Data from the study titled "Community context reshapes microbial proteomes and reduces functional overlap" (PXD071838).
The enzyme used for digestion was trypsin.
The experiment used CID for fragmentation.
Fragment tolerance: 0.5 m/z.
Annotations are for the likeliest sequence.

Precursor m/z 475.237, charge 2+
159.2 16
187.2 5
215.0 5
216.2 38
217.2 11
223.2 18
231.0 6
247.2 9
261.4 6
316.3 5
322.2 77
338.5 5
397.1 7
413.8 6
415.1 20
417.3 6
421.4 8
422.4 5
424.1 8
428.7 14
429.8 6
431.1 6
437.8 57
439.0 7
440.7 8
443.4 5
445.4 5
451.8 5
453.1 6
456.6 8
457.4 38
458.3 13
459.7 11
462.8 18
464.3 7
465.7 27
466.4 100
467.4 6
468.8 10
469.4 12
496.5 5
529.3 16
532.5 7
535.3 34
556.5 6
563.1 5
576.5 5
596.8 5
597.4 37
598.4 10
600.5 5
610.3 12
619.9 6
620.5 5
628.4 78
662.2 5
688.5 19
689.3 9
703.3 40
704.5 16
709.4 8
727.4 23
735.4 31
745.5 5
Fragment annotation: y2 223.2, y3 322.2, y4 421.4, y5 535.3, y7 735.4, b3 316.3, b4 415.1, b5 529.3, b6 628.4, b7 727.4, b6-H2O 610.3, b7-H2O 709.4, a2 187.2, precursor-H2O^2+ 466.4
Assignment: DVTVNVVM[Oxidation]G
Match confidence: 99%
Chemical formula: C39H68N10O15S
Intensity explained: 43%
Bonds covered: 6 of 8
Source protein: Cellobiose phosphorylase (SAMN02745229_03501, A0A1M6DC32)
Position in protein: 803-811
Species: Butyrivibrio fibrisolvens
Residues whose order the peaks leave open: D1-V2, M8-G9